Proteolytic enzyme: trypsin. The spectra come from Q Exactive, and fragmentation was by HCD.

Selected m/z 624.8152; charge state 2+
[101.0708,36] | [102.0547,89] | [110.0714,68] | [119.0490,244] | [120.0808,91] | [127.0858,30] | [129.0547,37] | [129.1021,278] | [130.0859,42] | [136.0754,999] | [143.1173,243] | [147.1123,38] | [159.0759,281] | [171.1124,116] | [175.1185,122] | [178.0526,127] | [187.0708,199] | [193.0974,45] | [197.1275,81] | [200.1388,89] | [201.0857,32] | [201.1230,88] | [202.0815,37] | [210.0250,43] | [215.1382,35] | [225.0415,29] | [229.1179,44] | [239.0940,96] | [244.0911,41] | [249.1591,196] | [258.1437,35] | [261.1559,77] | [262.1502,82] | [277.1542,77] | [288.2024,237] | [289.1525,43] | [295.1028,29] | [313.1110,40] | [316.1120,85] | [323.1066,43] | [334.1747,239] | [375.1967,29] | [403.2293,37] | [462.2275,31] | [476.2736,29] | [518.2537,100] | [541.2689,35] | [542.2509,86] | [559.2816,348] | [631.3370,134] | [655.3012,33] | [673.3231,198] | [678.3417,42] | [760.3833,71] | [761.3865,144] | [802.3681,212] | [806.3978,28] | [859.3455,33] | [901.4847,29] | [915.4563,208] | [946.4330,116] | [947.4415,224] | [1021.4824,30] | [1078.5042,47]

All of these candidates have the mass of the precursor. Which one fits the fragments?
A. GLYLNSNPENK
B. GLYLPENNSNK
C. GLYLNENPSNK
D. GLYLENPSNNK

D - GLYLENPSNNK. Matched b and y ions per candidate: 7 for A, 8 for B, 8 for C and 11 for D.

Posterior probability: 0.99
Peak identities: 147.1123 (y(1)), 261.1559 (y(2)), 375.1967 (y(3)), 462.2275 (y(4)), 559.2816 (y(5)), 673.3231 (y(6)), 802.3681 (y(7)), 915.4563 (y(8)), 1078.5042 (y(9)), 171.1124 (b(2)), 334.1747 (b(3)), 129.1021 (y(1)-H2O), 130.0859 (y(1)-NH3), 541.2689 (y(5)-H2O), 542.2509 (y(5)-NH3), 143.1173 (a(2)), 202.0815 (internal SN), 244.0911 (internal EN), 249.1591 (internal LY-CO), 277.1542 (internal LY), 102.0547 (imm E), 136.0754 (imm Y)